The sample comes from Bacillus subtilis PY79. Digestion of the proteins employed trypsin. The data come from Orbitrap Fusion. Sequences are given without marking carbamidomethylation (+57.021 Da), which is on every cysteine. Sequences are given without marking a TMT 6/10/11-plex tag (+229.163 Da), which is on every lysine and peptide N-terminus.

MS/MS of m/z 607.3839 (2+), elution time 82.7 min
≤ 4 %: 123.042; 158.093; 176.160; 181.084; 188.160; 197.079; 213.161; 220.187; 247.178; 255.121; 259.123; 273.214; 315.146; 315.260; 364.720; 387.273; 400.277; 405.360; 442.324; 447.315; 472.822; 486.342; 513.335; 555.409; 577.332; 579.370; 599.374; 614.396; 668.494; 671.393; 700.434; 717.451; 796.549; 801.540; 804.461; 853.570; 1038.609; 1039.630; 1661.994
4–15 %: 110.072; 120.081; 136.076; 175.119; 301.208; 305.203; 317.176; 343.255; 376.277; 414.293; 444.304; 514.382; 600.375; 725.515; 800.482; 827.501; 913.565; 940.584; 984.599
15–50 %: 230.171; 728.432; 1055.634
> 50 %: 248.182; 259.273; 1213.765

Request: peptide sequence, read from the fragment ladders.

The uncharged mass of the precursor at m/z 607.3839 (2+) is 1212.753 Da.

y-ion ladder, read starting at the C-terminus, from H2O plus a proton (19.018):
y1 175.119: +156.101 = R
y3 387.273: +212.154 = a gap that fits L/I + V (order open)
y4 486.342: +99.069 = V
y5 614.396: +128.054 = Q
y6 800.482: +186.086 = W
y7 913.565: +113.083 = L/I
From: last y ion; to: whole peptide (MH+); difference: 300.20 = A with the terminal +229.16

Stepping through the b ions from the N-terminus, beginning from a proton (1.007):
b1 301.208: +300.201 = A with the terminal +229.16
b2 414.293: +113.085 = L/I
b3 600.375: +186.082 = W
b4 728.432: +128.057 = Q
b5 827.501: +99.069 = V
b6 940.584: +113.083 = L/I
Between the last b ion and the whole peptide (MH+ - H2O): 255.17 = a gap that fits R + V (order open)

Joining the ladders at b 940.584 and y 175.119: 99.06 = V

Peptide matched to the spectrum: ALWQVLVR, computed mass 1212.755 Da. The mass differences alone cannot distinguish L from I.

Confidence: 99%
Explained peaks:
y1-NH3	158.093
y1	175.119
cleaved tag	230.171
a1	273.214
b1	301.208
y3	387.273
b2	414.293
y4	486.342
b3	600.375
y5	614.396
a4	700.434
b4	728.432
y6	800.482
b5	827.501
y7	913.565
b6	940.584
parent	1213.765